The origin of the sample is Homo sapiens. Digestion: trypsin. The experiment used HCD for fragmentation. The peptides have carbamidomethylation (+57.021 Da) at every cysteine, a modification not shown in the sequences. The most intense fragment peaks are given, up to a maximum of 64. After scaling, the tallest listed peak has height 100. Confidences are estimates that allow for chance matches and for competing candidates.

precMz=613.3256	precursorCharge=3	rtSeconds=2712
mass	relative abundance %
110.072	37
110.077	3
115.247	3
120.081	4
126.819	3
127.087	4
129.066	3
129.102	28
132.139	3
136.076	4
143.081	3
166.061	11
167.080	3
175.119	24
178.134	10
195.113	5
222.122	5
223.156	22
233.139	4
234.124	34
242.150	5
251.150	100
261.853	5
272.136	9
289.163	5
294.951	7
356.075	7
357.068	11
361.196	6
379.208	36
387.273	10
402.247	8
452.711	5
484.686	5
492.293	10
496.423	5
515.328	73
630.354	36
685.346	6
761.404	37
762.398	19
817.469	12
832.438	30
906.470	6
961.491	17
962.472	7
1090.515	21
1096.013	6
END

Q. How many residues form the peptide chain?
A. 15 amino acid residues.

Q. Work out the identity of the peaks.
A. y1 +R = 175.119, y2 +N = 289.163, y3 +I = 402.247, y4 +L = 515.328, y5 +D = 630.354, y6 +M = 761.404, y7 +A = 832.438, y8 +E = 961.491, y9 +E = 1090.515, b2 +LH = 251.150, b3 +Q = 379.208, b4 +I = 492.293, y2-17 = 272.136, b2-18 = 233.139, b3-18 = 361.196, a2 = 223.156, int QI = 242.150, immonium H = 110.072

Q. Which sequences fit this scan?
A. LHQIKQEEAMDLINR
Estimated probability: 0.99

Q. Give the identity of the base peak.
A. The ion observed at m/z 251.150 is b2. It represents the first 2 residues (LH), charge 1+.

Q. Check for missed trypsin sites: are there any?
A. The chain stayed uncut after K5, which makes 1.

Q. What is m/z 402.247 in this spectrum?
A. The signal at m/z 402.247 corresponds to y3, namely the last 3 residues (INR), charge 1+.

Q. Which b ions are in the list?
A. b2, b3 and b4.